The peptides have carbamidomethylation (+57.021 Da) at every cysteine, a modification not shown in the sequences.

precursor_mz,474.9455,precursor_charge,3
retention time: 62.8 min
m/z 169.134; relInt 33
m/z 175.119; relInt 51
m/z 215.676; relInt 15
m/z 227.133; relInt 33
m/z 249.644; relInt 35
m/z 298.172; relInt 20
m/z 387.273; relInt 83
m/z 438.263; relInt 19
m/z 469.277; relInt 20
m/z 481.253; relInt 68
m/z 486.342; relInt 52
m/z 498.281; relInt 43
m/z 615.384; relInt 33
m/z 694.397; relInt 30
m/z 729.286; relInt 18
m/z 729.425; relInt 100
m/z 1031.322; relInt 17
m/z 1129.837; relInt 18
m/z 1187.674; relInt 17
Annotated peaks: 175.12 y1+, 249.64 b4++, 298.17 b5++, 387.27 y3+, 469.28 parent-NH3+++, 481.25 b4-NH3+, 486.34 y4+, 498.28 b4+, 615.38 y5+, 694.40 b6+, 729.43 y6+
Best candidate: QNRVPVNEVVIR, 99%
Elemental formula: C61H107N21O18
Theoretical neutral mass: 1421.8103 Da
Bonds covered: 7 of 11
Taxon: Homo sapiens
Observed mass: 1421.815 Da
Order taken from the database: Q1-V4, V10-I11

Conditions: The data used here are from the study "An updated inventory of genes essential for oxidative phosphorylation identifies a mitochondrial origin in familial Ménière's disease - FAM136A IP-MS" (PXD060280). Species of origin: Homo sapiens. Digestion of the proteins employed trypsin. Peptides were fragmented with HCD and the spectra were recorded on Orbitrap Exploris 480.